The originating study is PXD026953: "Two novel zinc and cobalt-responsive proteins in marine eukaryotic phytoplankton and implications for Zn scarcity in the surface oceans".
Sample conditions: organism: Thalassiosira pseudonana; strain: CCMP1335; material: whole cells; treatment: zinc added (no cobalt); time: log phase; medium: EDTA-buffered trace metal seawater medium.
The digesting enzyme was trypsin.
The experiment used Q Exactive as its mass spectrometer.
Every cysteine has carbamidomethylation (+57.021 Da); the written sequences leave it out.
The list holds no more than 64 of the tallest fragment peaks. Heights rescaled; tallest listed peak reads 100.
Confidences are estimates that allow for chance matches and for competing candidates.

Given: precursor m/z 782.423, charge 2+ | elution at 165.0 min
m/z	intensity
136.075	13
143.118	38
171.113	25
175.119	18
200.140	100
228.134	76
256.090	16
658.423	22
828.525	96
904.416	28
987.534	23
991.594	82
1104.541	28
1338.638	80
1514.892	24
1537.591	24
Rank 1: GIGTDEYGLTVAVLR
Assignment confidence: highly likely, 90%
Modifications: none
Monoisotopic mass: 1562.8304 Da
Explained intensity: 68%
Cleavages seen: 6 of 14
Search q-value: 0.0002
Precursor neutral mass: 1562.831 Da
Stretches of unproven order: G1-I2, T4-E6, G8-L9, T10-L14
Fragment annotation:
m/z 175.119: y1
m/z 658.423: y6
m/z 828.525: y8
m/z 991.594: y9
m/z 171.113: b2
m/z 228.134: b3
m/z 143.118: a2
m/z 200.140: a3
m/z 136.075: immonium Y